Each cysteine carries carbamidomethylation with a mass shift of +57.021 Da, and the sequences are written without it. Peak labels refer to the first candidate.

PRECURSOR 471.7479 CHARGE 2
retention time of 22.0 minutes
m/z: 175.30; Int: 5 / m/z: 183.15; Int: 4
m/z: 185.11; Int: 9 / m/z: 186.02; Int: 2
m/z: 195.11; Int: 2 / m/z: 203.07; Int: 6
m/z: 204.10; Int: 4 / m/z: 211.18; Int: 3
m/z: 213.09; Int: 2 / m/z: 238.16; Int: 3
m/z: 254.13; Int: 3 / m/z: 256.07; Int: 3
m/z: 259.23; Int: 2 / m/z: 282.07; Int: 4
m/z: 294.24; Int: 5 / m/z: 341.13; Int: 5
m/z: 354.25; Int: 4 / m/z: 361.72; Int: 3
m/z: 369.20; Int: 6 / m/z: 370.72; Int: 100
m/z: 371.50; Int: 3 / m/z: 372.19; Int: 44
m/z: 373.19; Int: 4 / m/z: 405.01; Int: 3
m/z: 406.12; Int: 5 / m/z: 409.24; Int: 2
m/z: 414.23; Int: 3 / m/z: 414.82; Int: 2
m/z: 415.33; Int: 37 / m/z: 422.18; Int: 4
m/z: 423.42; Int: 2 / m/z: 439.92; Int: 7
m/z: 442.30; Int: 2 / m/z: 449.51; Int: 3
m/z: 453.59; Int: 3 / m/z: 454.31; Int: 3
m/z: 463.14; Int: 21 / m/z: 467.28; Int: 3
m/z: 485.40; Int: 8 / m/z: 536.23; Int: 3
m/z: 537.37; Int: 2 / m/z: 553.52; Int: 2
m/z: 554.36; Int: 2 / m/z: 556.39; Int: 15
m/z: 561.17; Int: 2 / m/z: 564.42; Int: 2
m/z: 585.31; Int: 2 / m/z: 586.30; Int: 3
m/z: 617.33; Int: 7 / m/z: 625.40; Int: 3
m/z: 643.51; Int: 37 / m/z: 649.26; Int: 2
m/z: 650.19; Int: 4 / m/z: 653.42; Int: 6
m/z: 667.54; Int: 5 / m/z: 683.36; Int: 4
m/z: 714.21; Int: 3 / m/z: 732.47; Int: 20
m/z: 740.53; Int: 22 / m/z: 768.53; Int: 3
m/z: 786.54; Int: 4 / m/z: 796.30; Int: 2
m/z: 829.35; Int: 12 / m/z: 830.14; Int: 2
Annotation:
372.19 y4
485.40 y5
556.39 y6
643.51 y7
740.53 y8
370.72 y8²⁺
203.07 b2
796.30 b9
354.25 y4-H2O
625.40 y7-H2O
185.11 b2-H2O
282.07 b3-H2O
369.20 b4-H2O
373.19 y4 isotope
Candidates, best first: {"DSPSAIPAGK": 0.99}
Elemental formula: C40H67N11O15
Error: -0.6 ppm
Explained intensity: 52%
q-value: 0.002
Protein's organism: Mus musculus
Precursor neutral mass: 941.481 Da
Order not fixed by the main ion series: D1-S2, P7-G9

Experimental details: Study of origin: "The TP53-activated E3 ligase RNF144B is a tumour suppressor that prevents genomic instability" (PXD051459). Sample organism: Mus musculus. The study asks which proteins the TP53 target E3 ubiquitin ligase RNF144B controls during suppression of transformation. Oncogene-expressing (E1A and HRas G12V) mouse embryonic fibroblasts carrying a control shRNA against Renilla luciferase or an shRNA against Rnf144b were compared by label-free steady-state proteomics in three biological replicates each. Experimental condition: material: oncogene-expressing (E1A, HRas G12V) mouse embryonic fibroblasts; genotype: Rnf144b knockdown (shRNA); medium: DMEM with 10% FBS. Protease: trypsin. Acquired on Orbitrap Eclipse with HCD. The fragment scans are low resolution (about ±0.5 m/z).